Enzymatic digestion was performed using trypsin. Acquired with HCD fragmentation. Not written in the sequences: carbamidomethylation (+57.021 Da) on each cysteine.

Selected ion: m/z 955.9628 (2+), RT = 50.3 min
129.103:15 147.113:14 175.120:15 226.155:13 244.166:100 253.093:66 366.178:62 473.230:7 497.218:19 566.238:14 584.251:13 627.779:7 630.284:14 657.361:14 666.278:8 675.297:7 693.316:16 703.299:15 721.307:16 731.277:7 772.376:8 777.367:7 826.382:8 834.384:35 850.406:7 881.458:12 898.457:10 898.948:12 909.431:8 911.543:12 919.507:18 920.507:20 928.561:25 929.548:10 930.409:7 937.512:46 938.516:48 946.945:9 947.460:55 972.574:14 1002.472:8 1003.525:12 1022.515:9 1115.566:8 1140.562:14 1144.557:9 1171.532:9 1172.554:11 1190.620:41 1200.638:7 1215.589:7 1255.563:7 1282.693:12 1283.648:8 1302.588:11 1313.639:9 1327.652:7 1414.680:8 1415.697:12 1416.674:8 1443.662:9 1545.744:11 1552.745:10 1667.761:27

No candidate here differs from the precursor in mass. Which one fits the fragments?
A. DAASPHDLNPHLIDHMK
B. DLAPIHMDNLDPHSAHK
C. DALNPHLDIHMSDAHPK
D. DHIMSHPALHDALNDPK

Answer: D (DHIMSHPALHDALNDPK).

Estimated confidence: 99%
Matched peaks:
129.103: y1-H2O
147.113: y1
226.155: y2-H2O
244.166: y2
253.093: b2
366.178: b3
473.230: y4
497.218: b4
566.238: b5-H2O
584.251: b5
627.779: b11++
657.361: y6
693.316: a6
703.299: b6-H2O
721.307: b6
772.376: y7
834.384: b15++
898.457: y16++
909.431: y8
946.945: p-H2O++
947.460: p-NH3++
1002.472: b9
1022.515: y9
1190.620: y11
1327.652: y12
1414.680: y13
1545.744: y14
1552.745: b14
1667.761: b15